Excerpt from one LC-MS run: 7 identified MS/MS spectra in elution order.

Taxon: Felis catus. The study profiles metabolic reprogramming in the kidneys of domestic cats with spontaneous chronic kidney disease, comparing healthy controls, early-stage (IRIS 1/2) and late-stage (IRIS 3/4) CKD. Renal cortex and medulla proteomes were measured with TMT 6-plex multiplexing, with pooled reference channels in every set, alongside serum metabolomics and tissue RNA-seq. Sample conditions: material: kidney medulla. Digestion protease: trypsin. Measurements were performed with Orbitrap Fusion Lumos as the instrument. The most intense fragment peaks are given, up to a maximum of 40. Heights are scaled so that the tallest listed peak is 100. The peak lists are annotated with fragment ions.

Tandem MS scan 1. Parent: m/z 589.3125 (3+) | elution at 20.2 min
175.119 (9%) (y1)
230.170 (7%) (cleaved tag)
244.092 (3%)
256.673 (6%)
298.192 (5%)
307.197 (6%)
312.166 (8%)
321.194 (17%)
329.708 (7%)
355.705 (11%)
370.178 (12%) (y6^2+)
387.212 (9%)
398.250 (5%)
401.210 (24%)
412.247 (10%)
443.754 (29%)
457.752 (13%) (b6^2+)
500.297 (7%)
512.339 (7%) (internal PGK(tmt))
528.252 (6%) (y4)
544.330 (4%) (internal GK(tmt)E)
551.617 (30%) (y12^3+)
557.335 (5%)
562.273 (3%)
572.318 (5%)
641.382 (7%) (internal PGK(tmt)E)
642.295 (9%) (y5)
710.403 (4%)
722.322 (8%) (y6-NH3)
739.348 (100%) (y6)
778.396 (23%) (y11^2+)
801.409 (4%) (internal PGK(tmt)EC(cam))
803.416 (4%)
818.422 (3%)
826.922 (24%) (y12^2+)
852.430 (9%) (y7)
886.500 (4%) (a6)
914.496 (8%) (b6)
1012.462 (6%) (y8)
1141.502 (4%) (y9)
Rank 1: IPGK(tmt)EC(cam)IPNSHER
Confidence: near certain
Theoretical neutral mass: 1764.9144 Da; Precursor mass error: +0.7 ppm; Bonds covered: 9 of 12; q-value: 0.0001

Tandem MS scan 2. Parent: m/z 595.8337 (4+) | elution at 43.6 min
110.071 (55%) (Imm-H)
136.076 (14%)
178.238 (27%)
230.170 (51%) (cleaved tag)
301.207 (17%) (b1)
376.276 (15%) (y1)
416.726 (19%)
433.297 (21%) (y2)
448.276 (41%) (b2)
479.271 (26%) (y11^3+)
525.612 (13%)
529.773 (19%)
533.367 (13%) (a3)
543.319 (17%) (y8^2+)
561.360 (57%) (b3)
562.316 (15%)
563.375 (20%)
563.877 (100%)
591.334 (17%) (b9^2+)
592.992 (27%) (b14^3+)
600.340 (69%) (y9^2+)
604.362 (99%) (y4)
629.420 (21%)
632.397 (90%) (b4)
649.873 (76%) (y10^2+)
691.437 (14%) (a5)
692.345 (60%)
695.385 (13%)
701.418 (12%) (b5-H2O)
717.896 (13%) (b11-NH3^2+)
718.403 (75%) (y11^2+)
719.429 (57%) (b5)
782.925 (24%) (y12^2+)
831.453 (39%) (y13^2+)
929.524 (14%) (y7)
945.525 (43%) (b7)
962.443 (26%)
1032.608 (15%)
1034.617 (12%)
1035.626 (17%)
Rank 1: (tmt)-AFLASPEHVNRPIN(deam)GNGK(tmt)
Confidence: very likely
Other possibilities: (tmt)-AFLASPEHVN(deam)RPINGNGK(tmt) - long shot
The site of the modification is ambiguous.
Theoretical neutral mass: 2379.3065 Da; Precursor mass error: -0.3 ppm; Bonds covered: 14 of 17

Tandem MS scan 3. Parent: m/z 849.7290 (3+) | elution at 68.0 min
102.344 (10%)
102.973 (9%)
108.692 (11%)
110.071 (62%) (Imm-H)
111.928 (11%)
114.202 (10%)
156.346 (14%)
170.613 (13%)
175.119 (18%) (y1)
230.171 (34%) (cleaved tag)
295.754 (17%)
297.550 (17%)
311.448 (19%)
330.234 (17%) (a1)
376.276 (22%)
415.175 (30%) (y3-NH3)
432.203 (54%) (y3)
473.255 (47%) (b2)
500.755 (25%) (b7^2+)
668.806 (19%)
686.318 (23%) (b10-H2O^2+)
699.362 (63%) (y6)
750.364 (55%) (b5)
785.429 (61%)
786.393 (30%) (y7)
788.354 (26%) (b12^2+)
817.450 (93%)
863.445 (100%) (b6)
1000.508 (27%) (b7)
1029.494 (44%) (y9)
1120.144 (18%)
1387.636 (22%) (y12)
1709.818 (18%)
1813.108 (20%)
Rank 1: (tmt)-QN(deam)GGYIHC(cam)TQEGWSPAVPC(cam)R
Confidence: near certain
Theoretical neutral mass: 2546.1634 Da; Precursor mass error: +0.7 ppm; Bonds covered: 11 of 19

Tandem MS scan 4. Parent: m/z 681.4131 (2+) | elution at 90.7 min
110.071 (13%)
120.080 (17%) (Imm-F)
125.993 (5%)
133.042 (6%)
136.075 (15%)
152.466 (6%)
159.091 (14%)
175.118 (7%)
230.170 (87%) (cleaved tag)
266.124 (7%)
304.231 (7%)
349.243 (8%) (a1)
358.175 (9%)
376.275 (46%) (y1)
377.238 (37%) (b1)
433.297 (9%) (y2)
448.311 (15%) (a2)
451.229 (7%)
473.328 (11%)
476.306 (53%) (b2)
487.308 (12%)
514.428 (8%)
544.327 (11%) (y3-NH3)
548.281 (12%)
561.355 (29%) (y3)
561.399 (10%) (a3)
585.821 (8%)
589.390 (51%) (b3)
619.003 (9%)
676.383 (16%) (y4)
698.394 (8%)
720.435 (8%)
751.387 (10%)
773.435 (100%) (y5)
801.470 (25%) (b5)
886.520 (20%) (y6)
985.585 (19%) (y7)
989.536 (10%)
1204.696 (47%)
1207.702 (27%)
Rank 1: (tmt)-FVLPDQGK(tmt)
Confidence: near certain
Theoretical neutral mass: 1360.8120 Da; Precursor mass error: -0.3 ppm; Bonds covered: 7 of 7; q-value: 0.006

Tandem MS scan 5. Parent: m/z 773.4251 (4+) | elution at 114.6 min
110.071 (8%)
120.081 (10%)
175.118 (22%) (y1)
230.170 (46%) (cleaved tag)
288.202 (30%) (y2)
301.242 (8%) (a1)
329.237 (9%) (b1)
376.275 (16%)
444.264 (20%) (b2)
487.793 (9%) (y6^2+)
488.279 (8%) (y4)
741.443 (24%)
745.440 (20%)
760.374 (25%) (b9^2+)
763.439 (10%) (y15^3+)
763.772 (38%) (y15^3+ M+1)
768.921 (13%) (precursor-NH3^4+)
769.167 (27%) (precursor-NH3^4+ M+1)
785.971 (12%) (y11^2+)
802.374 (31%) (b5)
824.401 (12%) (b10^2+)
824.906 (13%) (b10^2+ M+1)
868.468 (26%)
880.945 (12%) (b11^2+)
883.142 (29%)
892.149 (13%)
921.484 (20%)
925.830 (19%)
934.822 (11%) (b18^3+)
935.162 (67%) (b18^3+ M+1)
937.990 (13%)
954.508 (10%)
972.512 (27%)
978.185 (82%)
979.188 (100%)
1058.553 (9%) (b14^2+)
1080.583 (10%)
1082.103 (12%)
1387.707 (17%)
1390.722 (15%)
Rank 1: (tmt)-VDNEDMNK(tmt)DQILLEK(tmt)EAELR with an M+1 precursor
Confidence: near certain
Theoretical neutral mass: 3088.6683 Da; Bonds covered: 10 of 19; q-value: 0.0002

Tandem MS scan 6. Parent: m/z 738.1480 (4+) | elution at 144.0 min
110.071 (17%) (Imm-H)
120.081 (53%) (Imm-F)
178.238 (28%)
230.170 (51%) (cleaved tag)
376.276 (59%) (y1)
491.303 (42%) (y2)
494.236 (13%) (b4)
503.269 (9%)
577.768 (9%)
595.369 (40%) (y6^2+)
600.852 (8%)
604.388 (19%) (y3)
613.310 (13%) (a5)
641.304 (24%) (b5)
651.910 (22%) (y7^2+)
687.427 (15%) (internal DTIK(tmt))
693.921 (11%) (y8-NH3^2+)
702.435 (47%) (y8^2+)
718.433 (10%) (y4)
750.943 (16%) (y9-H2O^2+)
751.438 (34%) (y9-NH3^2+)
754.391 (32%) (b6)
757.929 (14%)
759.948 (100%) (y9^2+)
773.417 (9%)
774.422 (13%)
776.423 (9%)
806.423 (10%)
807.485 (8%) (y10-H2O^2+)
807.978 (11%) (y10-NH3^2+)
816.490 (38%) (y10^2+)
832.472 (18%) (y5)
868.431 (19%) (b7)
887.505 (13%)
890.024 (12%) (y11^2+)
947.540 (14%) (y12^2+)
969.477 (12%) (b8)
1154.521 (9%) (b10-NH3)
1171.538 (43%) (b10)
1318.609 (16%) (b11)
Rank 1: LNEHFLNTSDFLDTIK(tmt)NNLDK(tmt)
Confidence: near certain
Theoretical neutral mass: 2948.5649 Da; Precursor mass error: -0.7 ppm; Bonds covered: 17 of 20; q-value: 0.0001

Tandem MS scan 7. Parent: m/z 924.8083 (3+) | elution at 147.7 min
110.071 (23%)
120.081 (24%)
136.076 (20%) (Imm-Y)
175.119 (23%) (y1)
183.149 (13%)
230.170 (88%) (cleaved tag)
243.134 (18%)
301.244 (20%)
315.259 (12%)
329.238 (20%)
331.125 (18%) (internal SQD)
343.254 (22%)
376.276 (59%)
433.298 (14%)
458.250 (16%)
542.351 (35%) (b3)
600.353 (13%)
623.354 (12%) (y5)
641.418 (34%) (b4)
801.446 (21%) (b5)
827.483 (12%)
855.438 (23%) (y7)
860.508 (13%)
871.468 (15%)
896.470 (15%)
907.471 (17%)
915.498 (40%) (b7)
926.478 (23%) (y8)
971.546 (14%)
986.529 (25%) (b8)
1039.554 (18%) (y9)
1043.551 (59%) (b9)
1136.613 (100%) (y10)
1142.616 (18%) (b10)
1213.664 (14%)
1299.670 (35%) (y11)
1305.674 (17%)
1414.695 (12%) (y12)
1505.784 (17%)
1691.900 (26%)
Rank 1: (tmt)-AIQVC(cam)GGAGVSQDYPLATMYALTR with an M+1 precursor
Confidence: near certain
Theoretical neutral mass: 2770.3985 Da; Bonds covered: 15 of 23; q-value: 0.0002